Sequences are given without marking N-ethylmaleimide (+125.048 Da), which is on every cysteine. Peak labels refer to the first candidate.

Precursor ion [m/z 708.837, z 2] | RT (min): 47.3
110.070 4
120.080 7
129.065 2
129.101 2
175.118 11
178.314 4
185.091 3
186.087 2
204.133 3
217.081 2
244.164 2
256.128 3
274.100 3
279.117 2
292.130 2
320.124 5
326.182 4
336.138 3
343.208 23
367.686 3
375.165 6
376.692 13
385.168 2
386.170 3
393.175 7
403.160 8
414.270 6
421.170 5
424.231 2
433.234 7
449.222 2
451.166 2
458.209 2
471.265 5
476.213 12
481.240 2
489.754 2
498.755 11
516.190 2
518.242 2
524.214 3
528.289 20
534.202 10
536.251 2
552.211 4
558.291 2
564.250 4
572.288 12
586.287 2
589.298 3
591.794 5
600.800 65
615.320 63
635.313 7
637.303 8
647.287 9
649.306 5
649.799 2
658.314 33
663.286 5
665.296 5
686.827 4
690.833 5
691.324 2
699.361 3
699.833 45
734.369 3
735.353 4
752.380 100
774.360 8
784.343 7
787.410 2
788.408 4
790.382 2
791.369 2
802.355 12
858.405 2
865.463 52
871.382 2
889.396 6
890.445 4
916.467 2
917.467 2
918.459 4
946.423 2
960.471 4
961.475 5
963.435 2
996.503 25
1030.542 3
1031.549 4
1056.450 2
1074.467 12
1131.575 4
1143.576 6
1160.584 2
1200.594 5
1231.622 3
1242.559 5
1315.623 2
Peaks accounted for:
y1 +R 175.12
y3 +PA 343.21
y4 +Q 471.27
y5 +G 528.29
y6 +S 615.32
y7 +H 752.38
y7++ 376.69
y8 +L 865.46
y8++ 433.23
y9 +M 996.50
y9++ 498.76
y10 +F 1143.58
y10++ 572.29
y11 +G 1200.59
y11++ 600.80
y12 +D 1315.62
y12++ 658.31
b2 +TD 217.08
b3 +G 274.10
b4 +F 421.17
b5 +M 552.21
b6 +L 665.30
b7 +H 802.36
b8 +S 889.40
b10 +GQ 1074.47
b12 +PA 1242.56
y3-NH3 326.18
y7-H2O 734.37
y7-NH3 735.35
y7-H2O++ 367.69
y8-H2O++ 424.23
y9-H2O++ 489.75
y11-H2O++ 591.79
y12-H2O++ 649.31
y12-NH3++ 649.80
b4-H2O 403.16
b5-H2O 534.20
b6-H2O 647.29
b7-H2O 784.34
b8-H2O 871.38
b10-H2O 1056.45
a4 393.18
a5 524.21
a6 637.30
a7 774.36
prec-H2O++ 699.83
GQ internal 186.09
FM internal 279.12
DGF internal 320.12
GFM internal 336.14
GFML internal 449.22
DGFM internal 451.17
imm. H 110.07
imm. F 120.08
Candidate: TDGFMLHSGQPAR (confidence 99%)
Modified residues: none | Monoisotopic mass: 1415.6616 Da | Matched intensity: 82% | Backbone bonds with an ion: 11 of 12 | Neutral mass: 1415.659 Da

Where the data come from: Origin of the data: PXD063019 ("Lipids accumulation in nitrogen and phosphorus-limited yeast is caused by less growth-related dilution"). The study's record names Yarrowia lipolytica and Rhodotorula toruloides. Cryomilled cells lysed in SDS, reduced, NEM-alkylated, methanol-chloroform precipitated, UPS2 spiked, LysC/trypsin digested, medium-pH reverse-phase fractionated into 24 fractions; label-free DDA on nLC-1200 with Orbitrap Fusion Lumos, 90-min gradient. Digested with trypsin. MS/MS fragmentation: HCD.